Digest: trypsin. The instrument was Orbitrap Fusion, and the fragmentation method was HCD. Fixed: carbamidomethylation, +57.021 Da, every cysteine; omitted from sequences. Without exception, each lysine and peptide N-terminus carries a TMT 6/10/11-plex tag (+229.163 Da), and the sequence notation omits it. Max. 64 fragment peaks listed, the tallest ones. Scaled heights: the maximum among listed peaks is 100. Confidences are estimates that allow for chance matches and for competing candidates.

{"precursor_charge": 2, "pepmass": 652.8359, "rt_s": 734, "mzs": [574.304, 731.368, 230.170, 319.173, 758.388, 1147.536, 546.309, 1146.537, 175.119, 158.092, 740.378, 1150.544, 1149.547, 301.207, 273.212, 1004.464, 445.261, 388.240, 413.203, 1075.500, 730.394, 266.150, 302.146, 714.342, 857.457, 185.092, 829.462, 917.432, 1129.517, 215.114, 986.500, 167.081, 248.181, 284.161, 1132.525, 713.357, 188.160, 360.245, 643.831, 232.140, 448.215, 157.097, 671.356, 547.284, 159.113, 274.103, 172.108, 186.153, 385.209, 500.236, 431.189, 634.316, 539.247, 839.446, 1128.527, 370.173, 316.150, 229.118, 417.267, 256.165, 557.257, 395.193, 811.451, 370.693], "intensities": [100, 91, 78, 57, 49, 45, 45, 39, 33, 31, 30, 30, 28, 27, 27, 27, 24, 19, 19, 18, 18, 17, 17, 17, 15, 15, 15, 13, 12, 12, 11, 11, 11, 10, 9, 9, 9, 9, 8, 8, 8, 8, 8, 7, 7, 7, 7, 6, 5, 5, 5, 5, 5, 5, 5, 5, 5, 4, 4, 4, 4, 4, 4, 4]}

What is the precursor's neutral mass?
1303.657 Da [(m/z − 1.00728) × 2].

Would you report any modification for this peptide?
None to report.

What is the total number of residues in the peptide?
Residues: 11.

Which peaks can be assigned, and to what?
157.097 -> internal PS-CO; 158.092 -> y(1)-NH3; 167.081 -> internal PS-H2O; 175.119 -> y(1); 185.092 -> internal PS; 215.114 -> y(2)-NH3; 229.118 -> internal VE; 230.170 -> whole tag; 232.140 -> y(2); 266.150 -> internal PSV-H2O; 273.212 -> a(1); 274.103 -> internal SGE; 284.161 -> internal PSV; 301.207 -> b(1); 302.146 -> y(3)-NH3; 316.150 -> internal SVE; 319.173 -> y(3); 360.245 -> a(2); 388.240 -> b(2); 413.203 -> internal EPSV; 417.267 -> a(3); 431.189 -> y(4)-NH3; 445.261 -> b(3); 448.215 -> y(4); 500.236 -> internal PSVES; 546.309 -> a(4); 547.284 -> y(5); 557.257 -> internal PSVESG; 574.304 -> b(4); 634.316 -> y(6); 643.831 -> p-H2O 2+; 671.356 -> b(5); 713.357 -> y(7)-H2O; 714.342 -> y(7)-NH3; 730.394 -> a(6); 731.368 -> y(7); 740.378 -> b(6)-H2O; 758.388 -> b(6); 829.462 -> a(7); 839.446 -> b(7)-H2O; 857.457 -> b(7); 917.432 -> y(9); 986.500 -> b(8); 1004.464 -> y(10)

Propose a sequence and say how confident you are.
1) ASGEPSVESGR - 99%

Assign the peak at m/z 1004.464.
For m/z 1004.464, the assignment is y(10): the last 10 residues (SGEPSVESGR), charge 1+.